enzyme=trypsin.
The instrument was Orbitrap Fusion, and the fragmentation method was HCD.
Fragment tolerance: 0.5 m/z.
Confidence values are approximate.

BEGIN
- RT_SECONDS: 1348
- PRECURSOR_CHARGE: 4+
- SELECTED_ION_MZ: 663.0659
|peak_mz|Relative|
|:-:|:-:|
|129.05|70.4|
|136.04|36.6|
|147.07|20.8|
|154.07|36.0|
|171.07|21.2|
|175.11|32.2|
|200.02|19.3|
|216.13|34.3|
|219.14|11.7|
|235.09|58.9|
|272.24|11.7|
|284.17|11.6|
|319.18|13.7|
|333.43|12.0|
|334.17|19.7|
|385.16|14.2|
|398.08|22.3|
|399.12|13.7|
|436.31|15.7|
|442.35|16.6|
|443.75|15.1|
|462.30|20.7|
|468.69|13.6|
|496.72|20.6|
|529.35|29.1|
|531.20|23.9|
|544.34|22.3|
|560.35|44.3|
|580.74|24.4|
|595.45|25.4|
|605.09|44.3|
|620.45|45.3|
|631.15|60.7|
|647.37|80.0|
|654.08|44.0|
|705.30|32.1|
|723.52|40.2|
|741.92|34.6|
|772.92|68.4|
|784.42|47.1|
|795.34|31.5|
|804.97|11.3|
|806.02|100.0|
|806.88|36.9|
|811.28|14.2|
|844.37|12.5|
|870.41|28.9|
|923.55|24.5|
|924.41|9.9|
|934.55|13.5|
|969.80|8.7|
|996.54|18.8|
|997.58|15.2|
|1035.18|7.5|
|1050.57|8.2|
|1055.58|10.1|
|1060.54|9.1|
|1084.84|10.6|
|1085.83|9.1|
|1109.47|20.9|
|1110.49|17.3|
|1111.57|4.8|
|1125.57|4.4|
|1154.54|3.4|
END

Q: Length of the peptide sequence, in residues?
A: Length: 24 residues.

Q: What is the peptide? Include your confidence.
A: SM(+15.99)VM(+15.99)TEAQKESTAYHEAGHAIIGR
P(correct): 99%
Runners-up: none

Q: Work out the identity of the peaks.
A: 806.02 -> y_22+++, 647.37 -> y_18+++ or y_12++, 772.92 -> y_21+++, 235.09 -> b_2, 723.52 -> y_7, 136.04 -> imm(Y), 741.92 -> y_14++, 175.11 -> y_1, 795.34 -> b_14++, 529.35 -> y_5, 870.41 -> y_16++, 923.55 -> y_9, 580.74 -> y_16+++, 462.30 -> y_9++, 334.17 -> b_3, 934.55 -> y_17++, 924.41 -> y_9 isotope, 1060.54 -> y_10

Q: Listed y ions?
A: y1, y5, y7, y9, y10, y14, y16, y17, y21 and y22.

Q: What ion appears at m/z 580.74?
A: Assignment for m/z 580.74: y_16+++, i.e. the last 16 residues (KESTAYHEAGHAIIGR), charge 3+.

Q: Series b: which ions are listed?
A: b2, b3 and b14.

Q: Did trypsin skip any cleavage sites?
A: Total missed: 1 (after K9).